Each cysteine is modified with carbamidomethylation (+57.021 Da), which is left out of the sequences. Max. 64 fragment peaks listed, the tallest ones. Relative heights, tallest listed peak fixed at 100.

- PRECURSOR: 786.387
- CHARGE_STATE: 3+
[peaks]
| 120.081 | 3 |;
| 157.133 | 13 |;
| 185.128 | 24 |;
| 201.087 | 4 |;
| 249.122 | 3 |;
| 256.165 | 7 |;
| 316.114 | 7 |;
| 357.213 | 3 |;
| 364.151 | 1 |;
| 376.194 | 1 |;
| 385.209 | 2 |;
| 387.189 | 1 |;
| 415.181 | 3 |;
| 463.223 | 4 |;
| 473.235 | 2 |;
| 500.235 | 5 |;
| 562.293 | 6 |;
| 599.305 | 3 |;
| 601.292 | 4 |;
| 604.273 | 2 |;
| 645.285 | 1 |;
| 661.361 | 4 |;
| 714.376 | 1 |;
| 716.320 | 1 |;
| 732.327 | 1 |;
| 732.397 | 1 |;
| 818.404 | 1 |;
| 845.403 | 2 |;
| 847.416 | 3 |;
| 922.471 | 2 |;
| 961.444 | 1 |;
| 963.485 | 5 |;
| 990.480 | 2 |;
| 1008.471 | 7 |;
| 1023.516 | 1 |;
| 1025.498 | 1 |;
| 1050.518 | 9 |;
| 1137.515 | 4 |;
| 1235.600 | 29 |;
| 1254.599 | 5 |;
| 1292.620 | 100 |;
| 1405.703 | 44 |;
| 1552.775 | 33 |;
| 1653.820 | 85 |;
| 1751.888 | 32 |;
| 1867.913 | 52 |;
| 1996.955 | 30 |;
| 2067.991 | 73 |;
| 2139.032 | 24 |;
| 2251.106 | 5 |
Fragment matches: no ion series assigned
Best candidate: unidentified
Observed mass: 2356.139 Da

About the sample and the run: The sample derives from Mus musculus. Sample conditions: material: CD4+ effector T cells; extract: Strep-Tactin affinity purification of PD-1 complexes. The peptides come from proteins digested with trypsin. For these measurements the instrument was Orbitrap Fusion Lumos. These are deconvoluted peaks, so an ion of higher charge, the precursor included, can appear at its 1+ m/z.